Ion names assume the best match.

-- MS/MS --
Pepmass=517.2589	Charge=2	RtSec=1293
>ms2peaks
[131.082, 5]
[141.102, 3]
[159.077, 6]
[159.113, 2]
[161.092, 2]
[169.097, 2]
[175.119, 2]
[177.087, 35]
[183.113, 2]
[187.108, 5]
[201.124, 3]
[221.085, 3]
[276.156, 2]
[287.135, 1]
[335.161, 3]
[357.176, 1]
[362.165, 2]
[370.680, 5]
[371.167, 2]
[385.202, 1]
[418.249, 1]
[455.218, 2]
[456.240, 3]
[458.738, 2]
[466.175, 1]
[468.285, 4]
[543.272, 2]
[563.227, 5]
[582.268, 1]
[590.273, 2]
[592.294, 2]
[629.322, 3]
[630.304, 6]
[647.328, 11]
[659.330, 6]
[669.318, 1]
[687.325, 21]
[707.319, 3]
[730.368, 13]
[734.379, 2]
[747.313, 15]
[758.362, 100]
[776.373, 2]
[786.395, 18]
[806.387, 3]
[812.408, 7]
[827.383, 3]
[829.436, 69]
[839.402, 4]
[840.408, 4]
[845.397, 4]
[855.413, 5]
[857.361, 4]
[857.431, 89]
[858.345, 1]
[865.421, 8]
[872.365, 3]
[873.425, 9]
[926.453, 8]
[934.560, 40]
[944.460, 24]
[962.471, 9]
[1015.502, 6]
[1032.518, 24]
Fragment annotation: 177.087 -> y2+ +SA, 276.156 -> y3+ +V, 734.379 -> y7+, 865.421 -> y8+ +M, 962.471 -> y9+ +P, 169.097 -> b2+ +AP, 456.240 -> b4+ +MR, 543.272 -> b5+ +S, 630.304 -> b6+ +S, 758.362 -> b7+ +Q, 857.431 -> b8+ +V, 944.460 -> b9+ +S, 159.077 -> y2-H2O+, 370.680 -> b7-H2O++, 371.167 -> b7-NH3++, 840.408 -> b8-NH3+, 926.453 -> b9-H2O+, 141.102 -> a2+, 730.368 -> a7+, 829.436 -> a8+, 159.113 -> VS-CO internal, 187.108 -> VS internal, 385.202 -> PMR internal, 687.325 -> PMRSSQ internal
Match: APMRSSQVSA
Confidence: 99%
Mods: none
Precursor error: +1.0 ppm
Share of listed intensity explained: 66%
Bond coverage: 9 of 9
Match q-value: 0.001
Neutral mass: 1032.503 Da
Stretches of unproven order: none

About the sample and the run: Species: Homo sapiens. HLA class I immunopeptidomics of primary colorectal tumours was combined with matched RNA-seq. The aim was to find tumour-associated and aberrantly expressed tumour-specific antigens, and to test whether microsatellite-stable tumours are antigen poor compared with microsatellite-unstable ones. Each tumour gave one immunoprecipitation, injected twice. Recorded for this sample: material: primary tumor tissue (colon); clinical group: colorectal adenocarcinoma; extract: HLA class I peptides (W6/32 immunoprecipitation). The peptides were measured without protease digestion. Acquisition was done on Orbitrap Ascend.